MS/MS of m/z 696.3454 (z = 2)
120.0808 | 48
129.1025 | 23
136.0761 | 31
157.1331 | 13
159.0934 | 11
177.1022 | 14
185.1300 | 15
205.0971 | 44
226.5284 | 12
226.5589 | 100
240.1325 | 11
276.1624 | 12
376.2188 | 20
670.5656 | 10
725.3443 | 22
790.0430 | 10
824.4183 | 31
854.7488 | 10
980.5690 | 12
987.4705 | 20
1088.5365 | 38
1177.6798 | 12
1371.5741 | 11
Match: FGVTYVDYATQK (confidence 99%)
Formula: C65H94N14O20 | Monoisotopic mass: 1390.6769 Da | Cleavages seen: 6 of 11 | From protein: beta-glucosidase (FOMPIDRAFT_48442, S8E1Z4) | Position in protein: 431-442 | Observed mass: 1390.676 Da
Assigned peaks:
m/z 376.2188: y3
m/z 725.3443: y6
m/z 824.4183: y7
m/z 987.4705: y8
m/z 1088.5365: y9
m/z 205.0971: b2
m/z 129.1025: y1-H2O
m/z 177.1022: a2
m/z 120.0808: immonium F
m/z 136.0761: immonium Y

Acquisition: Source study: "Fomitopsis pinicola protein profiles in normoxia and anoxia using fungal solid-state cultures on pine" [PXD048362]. The sample was obtained from Fomitopsis pinicola. Digested with trypsin. Spectra were acquired on Orbitrap Exploris 480.